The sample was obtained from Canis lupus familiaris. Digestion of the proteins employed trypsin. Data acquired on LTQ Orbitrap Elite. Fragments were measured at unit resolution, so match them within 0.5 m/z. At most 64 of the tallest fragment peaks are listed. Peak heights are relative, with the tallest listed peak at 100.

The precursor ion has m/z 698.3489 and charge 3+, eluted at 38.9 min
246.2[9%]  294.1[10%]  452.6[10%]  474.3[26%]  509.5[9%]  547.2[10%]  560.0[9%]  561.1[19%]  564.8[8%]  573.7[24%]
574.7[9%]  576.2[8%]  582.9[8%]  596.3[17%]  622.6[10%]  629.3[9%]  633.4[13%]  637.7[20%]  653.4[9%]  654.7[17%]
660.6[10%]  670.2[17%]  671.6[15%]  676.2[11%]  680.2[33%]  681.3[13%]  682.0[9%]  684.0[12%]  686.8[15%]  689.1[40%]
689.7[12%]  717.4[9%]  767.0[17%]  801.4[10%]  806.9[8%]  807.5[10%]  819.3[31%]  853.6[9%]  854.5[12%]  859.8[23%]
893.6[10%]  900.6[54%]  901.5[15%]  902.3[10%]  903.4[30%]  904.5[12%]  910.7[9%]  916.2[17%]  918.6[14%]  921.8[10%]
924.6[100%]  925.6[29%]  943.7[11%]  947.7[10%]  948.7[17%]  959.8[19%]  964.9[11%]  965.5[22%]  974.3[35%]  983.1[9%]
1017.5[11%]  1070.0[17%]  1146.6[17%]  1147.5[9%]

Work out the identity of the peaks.
246.2 -> y2, 561.1 -> y5, 819.3 -> y7, 474.3 -> y8++, 689.1 -> y12++, 900.6 -> y17++, 294.1 -> b2, 547.2 -> b5, 903.4 -> b9, 1017.5 -> b10, 509.5 -> b10++, 1146.6 -> b11, 637.7 -> b12++, 767.0 -> b14++, 859.8 -> b16++, 924.6 -> b17++, 974.3 -> b18++, 573.7 -> b11++ or b16+++, 660.6 -> y11++ or b6, 717.4 -> b7 or y13++, 904.5 -> b9 iso1, 1147.5 -> b11 iso1

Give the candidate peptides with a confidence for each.
HRPGVLGGENEKEEGEEVK (confidence 99%)

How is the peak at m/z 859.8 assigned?
You are looking at b16++ at m/z 859.8, which corresponds to the first 16 residues (HRPGVLGGENEKEEGE), charge 2+.